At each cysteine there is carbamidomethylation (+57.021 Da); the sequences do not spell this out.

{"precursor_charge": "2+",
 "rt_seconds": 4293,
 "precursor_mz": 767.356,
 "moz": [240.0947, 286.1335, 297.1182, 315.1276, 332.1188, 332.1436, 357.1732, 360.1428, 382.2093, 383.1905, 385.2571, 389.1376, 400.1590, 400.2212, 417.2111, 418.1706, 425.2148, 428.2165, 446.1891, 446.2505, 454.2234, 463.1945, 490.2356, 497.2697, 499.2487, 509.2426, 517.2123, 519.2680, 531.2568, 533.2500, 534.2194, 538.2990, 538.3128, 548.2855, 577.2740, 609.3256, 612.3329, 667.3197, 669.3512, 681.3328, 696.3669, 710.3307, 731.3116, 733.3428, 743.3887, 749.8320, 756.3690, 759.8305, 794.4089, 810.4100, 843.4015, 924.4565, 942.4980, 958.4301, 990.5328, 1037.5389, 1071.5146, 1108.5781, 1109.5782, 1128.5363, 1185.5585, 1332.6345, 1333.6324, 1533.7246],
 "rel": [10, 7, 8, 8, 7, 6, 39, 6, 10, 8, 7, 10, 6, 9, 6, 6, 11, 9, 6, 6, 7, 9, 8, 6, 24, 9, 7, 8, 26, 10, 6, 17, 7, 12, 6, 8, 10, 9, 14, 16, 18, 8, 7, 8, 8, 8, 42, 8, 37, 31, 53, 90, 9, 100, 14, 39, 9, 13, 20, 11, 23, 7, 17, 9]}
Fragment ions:
425.2148: y3 +YSR
538.2990: y4 +L
756.3690: y6 +SM
843.4015: y7 +S
958.4301: y8 +D
1071.5146: y9 +I
1128.5363: y10 +G
1185.5585: y11 +G
1332.6345: y12 +F
463.1945: b5
Candidate: SNFGGIDSSMLYSR
Probability correct: 99%
Other candidates: none in contention
PTMs: none; Molecular formula: C65H100N18O23S; Theoretical neutral mass: 1532.6929 Da; Explained intensity: 28%; Backbone bonds with an ion: 9 of 13; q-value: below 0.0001; Protein match: Triacylglycerol lipase ptl2 (ptl2, O14115); Location: 188-201

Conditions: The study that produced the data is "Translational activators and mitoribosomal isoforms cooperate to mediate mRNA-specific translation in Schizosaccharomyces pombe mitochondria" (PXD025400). The sample material stems from Schizosaccharomyces pombe 927. Sample details: material: mitochondria; extract: anti-cMyc immunoprecipitate. Protease: trypsin. Run on timsTOF Pro.